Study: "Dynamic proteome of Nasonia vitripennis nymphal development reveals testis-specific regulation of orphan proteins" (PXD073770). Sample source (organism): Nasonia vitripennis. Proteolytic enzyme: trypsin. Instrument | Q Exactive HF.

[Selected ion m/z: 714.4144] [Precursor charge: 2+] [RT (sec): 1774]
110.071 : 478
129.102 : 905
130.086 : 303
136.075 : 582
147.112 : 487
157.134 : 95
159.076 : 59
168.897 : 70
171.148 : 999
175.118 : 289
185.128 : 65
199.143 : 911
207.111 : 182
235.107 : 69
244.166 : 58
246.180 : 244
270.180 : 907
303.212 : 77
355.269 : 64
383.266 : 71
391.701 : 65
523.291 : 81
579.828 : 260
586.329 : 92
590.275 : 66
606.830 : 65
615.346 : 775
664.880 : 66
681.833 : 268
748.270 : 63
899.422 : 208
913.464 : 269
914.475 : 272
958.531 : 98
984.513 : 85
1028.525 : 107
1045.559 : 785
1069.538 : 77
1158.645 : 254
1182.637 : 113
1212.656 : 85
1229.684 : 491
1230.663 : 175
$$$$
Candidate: VVALSNNKENLVK, 99%
Modifications: none; Monoisotopic mass: 1426.8144 Da; Precursor error: -0.1 ppm; Explained intensity: 70%; Cleavages seen: 7 of 12; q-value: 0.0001; Source protein: L-xylulose reductase (107980890, A0A7M7IRU3); Position in protein: 34-46; Residues whose order the peaks leave open: N6-L11
Assigned peaks: a(2) = 171.15; b(2) = 199.14; b(3) = 270.18; y(1)-18 = 129.10; y(9) = 1045.56; y(11)^2+ = 615.35; y(11) = 1229.68; y(1) = 147.11; y(1)-17 = 130.09; y(10)^2+ = 579.83; y(10) = 1158.65; y(2) = 246.18; b(11) = 1182.64; y(9)-17 = 1028.53; y(8) = 958.53; int(AL-28) = 157.13; y(11)-17 = 1212.66; y(9)^2+ = 523.29; b(4) = 383.27; y(12)^2+ = 664.88; y(11)-17^2+ = 606.83; int(AL) = 185.13; a(4) = 355.27